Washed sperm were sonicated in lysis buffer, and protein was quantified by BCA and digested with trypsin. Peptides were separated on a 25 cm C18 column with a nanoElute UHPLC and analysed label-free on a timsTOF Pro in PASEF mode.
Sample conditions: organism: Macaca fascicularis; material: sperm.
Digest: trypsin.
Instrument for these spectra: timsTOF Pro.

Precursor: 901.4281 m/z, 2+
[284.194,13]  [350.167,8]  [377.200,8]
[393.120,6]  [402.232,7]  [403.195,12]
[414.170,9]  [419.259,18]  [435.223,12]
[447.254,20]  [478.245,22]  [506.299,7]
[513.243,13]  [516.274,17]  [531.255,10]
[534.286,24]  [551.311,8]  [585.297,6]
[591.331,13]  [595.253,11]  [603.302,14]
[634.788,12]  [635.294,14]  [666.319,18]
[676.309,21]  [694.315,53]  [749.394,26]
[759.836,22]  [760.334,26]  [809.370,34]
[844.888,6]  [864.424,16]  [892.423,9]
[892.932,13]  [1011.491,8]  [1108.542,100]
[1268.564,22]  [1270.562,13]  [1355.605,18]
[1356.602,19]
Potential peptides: {"IAVYSC(+57.02)PFDGTITETK": "99%"}
Intensity explained: 82%
Bond coverage: 12 of 15
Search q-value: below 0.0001
Labelled peaks:
* 377.200 = y3
* 478.245 = y4
* 591.331 = y5
* 749.394 = y7
* 864.424 = y8
* 1011.491 = y9
* 1108.542 = y10
* 1268.564 = y11
* 634.788 = y11++
* 1355.605 = y12
* 759.836 = y13++
* 809.370 = y14++
* 844.888 = y15++
* 284.194 = b3
* 447.254 = b4
* 534.286 = b5
* 694.315 = b6
* 516.274 = b5-H2O
* 676.309 = b6-H2O
* 419.259 = a4
* 666.319 = a6
* 892.423 = precursor-H2O++
* 350.167 = VYS internal
* 635.294 = y11++ 13C
* 760.334 = y13++ 13C
* 892.932 = precursor-H2O++ 13C
* 1356.602 = y12 13C